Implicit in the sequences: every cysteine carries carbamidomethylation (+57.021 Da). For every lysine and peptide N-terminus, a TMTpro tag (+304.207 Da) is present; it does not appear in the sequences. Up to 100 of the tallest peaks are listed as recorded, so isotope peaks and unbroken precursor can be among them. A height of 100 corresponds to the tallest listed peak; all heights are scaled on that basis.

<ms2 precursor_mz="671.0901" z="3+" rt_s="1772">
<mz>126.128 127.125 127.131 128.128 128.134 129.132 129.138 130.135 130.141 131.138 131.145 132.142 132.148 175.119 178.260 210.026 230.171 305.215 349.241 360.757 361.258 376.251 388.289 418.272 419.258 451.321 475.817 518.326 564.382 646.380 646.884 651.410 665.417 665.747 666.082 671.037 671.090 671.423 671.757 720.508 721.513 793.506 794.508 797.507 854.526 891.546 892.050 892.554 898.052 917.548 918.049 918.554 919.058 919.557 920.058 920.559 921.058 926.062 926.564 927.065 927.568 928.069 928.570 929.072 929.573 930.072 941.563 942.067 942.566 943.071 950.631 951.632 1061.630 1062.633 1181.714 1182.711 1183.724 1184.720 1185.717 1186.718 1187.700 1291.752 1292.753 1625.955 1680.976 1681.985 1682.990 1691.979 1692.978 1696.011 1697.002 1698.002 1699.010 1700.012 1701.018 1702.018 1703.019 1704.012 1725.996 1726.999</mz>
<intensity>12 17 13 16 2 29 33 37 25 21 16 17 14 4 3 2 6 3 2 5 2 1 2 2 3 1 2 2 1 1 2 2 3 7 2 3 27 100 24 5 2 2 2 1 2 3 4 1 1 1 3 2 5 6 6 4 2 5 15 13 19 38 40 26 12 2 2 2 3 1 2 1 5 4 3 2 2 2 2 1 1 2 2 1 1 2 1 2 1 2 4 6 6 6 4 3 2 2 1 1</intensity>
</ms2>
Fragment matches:
* 175.119 = y(1) +R
* 720.508 = y(3) +IK
* 360.757 = y(3) 2+
* 418.272 = y(4) 2+ +D
* 1061.630 = y(6) +PE
* 419.258 = b(1) +N
* 518.326 = b(2) +V
* 950.631 = b(3) +K
* 475.817 = b(3) 2+
* 1291.752 = b(6) +PED
* 646.380 = b(6) 2+
* 665.417 = p-NH3 3+
* 671.090 = p 3+
* 305.215 = whole tag
* 126.128 = tag reporter
* 127.125 = tag reporter
* 127.131 = tag reporter
* 128.128 = tag reporter
* 128.134 = tag reporter
* 129.132 = tag reporter
* 129.138 = tag reporter
* 130.135 = tag reporter
* 130.141 = tag reporter
* 131.138 = tag reporter
* 131.145 = tag reporter
* 132.142 = tag reporter
* 132.148 = tag reporter
* 361.258 = y(3) 2+ iso1
* 646.884 = b(6) 2+ iso1
* 721.513 = y(3) iso1
* 951.632 = b(3) iso1
* 1062.633 = y(6) iso1
* 1292.753 = b(6) iso1
Plausible peptides:
1. NVKPEDIKR: 99%
PTMs: only the fixed ones | Theoretical neutral mass: 2010.2407 Da | Precursor error: +3.8 ppm | Matched intensity: 43% | Backbone bonds with an ion: 6 of 8 | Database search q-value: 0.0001 | Protein: Mitochondrial-processing peptidase subunit alpha (Pmpca, Q9DC61) | Organism: Mus musculus | Residues the ladder does not order: P4-E5, I7-K8

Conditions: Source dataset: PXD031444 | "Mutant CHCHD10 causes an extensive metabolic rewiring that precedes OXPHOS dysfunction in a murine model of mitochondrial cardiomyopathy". Organism of origin: Mus musculus. The sample: material: heart. Digest: trypsin. Which instrument and fragmentation? Orbitrap Fusion Lumos and HCD.